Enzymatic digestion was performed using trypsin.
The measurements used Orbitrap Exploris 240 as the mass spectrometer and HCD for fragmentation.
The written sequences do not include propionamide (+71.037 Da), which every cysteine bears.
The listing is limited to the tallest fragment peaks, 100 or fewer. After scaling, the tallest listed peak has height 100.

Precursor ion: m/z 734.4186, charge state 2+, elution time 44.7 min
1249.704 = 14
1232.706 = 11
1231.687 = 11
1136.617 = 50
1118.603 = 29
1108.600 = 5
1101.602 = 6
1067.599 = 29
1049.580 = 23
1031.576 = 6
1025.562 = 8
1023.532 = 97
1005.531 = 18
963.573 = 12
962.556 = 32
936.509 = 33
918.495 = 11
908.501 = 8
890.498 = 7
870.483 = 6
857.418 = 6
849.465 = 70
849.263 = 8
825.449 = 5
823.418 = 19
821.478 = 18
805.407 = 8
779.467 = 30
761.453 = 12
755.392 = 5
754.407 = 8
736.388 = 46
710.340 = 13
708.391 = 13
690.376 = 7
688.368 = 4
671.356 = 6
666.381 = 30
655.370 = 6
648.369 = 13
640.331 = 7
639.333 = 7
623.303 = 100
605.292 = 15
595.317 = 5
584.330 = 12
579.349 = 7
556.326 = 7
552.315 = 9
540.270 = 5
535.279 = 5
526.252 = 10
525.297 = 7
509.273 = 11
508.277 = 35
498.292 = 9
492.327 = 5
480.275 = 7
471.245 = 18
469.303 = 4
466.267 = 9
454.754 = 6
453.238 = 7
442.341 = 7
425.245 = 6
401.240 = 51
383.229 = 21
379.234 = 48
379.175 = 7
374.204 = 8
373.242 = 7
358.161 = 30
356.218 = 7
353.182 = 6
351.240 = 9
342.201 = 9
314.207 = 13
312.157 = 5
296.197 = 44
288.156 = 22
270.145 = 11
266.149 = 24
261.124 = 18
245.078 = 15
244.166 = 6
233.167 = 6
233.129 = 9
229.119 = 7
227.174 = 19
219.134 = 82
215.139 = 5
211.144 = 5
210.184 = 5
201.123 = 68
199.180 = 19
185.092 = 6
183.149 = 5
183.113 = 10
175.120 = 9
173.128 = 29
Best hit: LSLSPPAIEDLLLS, 0.99
PTMs: none
Molecular formula: C67H114N14O22
Calculated monoisotopic mass: 1466.8232 Da
Mass error: -0.4 ppm
Cleavages seen: 10 of 13
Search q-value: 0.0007
Observed mass: 1466.823 Da
Specificity: one end was not made by the enzyme
Residues whose order the peaks leave open: L1-S2, P6-A7, L13-S14
Assignments:
- y2, 219.13
- y10, 1067.60
- b2, 201.12
- b3, 314.21
- b4, 401.24
- b5, 498.29
- b7, 666.38
- b8, 779.47
- b9, 908.50
- b10, 1023.53
- b11, 1136.62
- b12, 1249.70
- y6-H2O, 671.36
- y10-H2O, 1049.58
- b2-H2O, 183.11
- b3-H2O, 296.20
- b4-H2O, 383.23
- b7-H2O, 648.37
- b8-H2O, 761.45
- b9-H2O, 890.50
- b10-H2O, 1005.53
- b11-H2O, 1118.60
- b12-H2O, 1231.69
- a2, 173.13
- a4, 373.24
- SP internal, 185.09
- LL-CO internal, 199.18
- LL internal, 227.17
- DL internal, 229.12
- ED internal, 245.08
- PPA internal, 266.15
- SLS-H2O internal, 270.15
- SLS internal, 288.16
- DLL internal, 342.20
- SPPA internal, 353.18
- IED internal, 358.16
- PPAI internal, 379.23
- IEDL internal, 471.25
- PPAIE internal, 508.28
- PAIED internal, 526.25
- PPAIED internal, 623.30
- PAIEDL internal, 639.33